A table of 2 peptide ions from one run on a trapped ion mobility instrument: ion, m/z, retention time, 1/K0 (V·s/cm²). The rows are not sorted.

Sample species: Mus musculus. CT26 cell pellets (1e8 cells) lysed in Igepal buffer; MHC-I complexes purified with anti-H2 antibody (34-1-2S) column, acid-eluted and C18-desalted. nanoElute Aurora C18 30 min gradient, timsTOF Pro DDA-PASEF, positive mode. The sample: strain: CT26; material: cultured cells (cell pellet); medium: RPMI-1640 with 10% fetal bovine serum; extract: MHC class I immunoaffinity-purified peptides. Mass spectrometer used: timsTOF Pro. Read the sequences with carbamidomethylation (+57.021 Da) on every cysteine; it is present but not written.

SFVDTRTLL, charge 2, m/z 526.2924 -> 1/K0 0.889, RT 11.6 min
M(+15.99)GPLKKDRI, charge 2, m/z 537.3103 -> 1/K0 0.899, RT 9.3 min